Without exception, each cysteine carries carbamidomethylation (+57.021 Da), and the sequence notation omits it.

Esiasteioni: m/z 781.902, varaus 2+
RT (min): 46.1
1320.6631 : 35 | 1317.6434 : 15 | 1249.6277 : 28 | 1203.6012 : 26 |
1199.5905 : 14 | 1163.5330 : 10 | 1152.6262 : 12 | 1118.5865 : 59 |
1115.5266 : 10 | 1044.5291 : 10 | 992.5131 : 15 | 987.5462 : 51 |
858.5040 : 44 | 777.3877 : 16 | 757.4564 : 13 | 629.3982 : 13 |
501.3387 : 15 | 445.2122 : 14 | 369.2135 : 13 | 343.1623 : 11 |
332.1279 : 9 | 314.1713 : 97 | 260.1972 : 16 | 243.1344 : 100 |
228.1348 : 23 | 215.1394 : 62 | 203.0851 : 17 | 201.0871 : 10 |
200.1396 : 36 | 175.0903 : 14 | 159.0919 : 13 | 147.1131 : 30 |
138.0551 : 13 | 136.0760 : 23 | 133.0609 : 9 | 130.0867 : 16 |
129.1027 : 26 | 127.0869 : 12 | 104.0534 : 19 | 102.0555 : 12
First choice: LEAMMETQQQLIK (confident)
Mods: none | Elemental formula: C66H115N17O22S2 | Calculated mass: 1561.7844 Da | Backbone bonds with an ion: 10 of 12 | Source protein: Sorting nexin-2 (LOC116297462, A0A6P8IA27) | Location: 468-480 | Measured neutral mass: 1561.789 Da | Order taken from the database: L1-E2, Q10-L11
Ion assignments:
immonium E	102.0555
immonium M	104.0534
y1-H2O	129.1027
y1-NH3	130.0867
y1	147.1131
int AM-CO	175.0903
int EA	201.0871
int AM	203.0851
a2	215.1394
b2	243.1344
y2	260.1972
b3	314.1713
int EAM	332.1279
b4	445.2122
y4	501.3387
y5	629.3982
y6	757.4564
y7	858.5040
y8	987.5462
y9	1118.5865
y10	1249.6277
y11	1320.6631

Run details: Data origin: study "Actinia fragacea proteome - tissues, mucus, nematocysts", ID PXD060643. The sample was obtained from Actinia fragacea. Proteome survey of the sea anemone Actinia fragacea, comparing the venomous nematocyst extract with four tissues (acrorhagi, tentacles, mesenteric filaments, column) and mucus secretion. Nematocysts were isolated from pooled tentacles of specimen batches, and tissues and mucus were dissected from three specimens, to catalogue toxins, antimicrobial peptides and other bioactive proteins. Conditions of this sample: extract: SDT buffer protein extract, trypsin digest. Digest: trypsin. Instrument: Q Exactive HF, HCD.